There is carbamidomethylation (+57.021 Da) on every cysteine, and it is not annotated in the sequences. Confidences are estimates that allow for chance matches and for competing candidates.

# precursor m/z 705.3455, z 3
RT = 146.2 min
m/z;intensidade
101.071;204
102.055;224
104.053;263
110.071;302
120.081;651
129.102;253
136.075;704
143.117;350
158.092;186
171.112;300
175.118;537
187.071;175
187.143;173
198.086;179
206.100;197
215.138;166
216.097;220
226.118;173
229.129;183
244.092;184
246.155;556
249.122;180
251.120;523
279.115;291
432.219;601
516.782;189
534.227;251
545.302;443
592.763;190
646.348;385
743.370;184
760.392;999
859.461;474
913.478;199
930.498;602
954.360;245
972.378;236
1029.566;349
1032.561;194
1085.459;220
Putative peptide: MFDQGEYTIVAVNTLGEAR (high, 99%)
Theoretical neutral mass: 2113.0150 Da; Mass error: -0.2 ppm; Matched intensity: 85%; Bond coverage: 11 of 18; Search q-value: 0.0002; Source protein: Prion-like-, putative (Bma-ketn-1, A0A4E9FQM8); Protein positions: 949-967; Observed mass: 2113.015 Da; Order not shown by the fragments: M1-F2, D3-T8, G16-E17
Annotation: y1 at 175.118, y2 at 246.155, y4 at 432.219, y5 at 545.302, y6 at 646.348, y7 at 760.392, y8 at 859.461, y9 at 930.498, y10 at 1029.566, b2 at 279.115, b8 at 972.378, b9 at 1085.459, y1-NH3 at 158.092, y2-NH3 at 229.129, y7-NH3 at 743.370, y9-NH3 at 913.478, b8-H2O at 954.360, a2 at 251.120, int VA-CO at 143.117, int VA at 171.112, int GE at 187.071, int TI-CO at 187.143, int NT-H2O at 198.086, int TI at 215.138, int NT at 216.097, int DQ at 244.092, Q immonium at 101.071, E immonium at 102.055, M immonium at 104.053, F immonium at 120.081, Y immonium at 136.075

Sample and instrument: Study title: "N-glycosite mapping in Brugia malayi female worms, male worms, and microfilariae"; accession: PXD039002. The sample is from Brugia malayi. Experimental condition: material: whole worms; time: adult male; treatment: PNGase F deglycosylation in 18O water; extract: total tryptic peptides (no enrichment). For digestion, trypsin was used. For these measurements the instrument was Q Exactive.